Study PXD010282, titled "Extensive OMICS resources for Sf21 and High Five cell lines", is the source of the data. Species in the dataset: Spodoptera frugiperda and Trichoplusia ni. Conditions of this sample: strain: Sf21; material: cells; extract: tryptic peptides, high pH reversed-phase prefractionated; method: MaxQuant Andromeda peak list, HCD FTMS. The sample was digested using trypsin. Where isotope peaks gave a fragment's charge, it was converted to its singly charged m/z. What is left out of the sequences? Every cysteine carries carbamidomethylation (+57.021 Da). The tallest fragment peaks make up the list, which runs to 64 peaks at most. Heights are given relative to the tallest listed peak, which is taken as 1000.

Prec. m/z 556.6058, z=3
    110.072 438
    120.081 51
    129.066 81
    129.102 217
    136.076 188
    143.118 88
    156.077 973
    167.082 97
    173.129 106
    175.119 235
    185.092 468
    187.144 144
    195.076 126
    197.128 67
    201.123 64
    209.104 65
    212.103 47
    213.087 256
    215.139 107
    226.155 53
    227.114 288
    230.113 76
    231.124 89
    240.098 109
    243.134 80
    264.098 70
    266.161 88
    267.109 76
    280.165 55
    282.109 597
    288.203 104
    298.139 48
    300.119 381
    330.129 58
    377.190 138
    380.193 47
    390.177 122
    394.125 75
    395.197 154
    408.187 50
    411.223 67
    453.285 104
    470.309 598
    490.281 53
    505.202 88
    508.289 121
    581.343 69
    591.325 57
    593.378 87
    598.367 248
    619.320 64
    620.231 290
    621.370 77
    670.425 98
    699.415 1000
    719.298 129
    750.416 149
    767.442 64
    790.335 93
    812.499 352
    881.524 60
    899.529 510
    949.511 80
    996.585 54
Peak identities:
- y1, 156.077
- y2, 227.114
- y3, 390.177
- y4, 505.202
- y5, 620.231
- y6, 719.298
- y7, 790.335
- b2, 266.161
- b4, 508.289
- b5, 621.370
- b6, 750.416
- b8, 949.511
- y2-H2O, 209.104
- b3-H2O, 377.190
- b4-H2O, 490.281
- a5, 593.378
- int VDD, 330.129
- int HEI, 380.193
- int DDY, 394.125
- imm. H, 110.072
- imm. Y, 136.076
Best match: KHEILEQAVDDYAH
Match probability: 99%
Formula: C73H110N20O25
Theoretical neutral mass: 1666.7951 Da
Share of listed intensity explained: 33%
Bond coverage: 11 of 13
Measured neutral mass: 1666.796 Da
Stretches of unproven order: K1-H2, E3-I4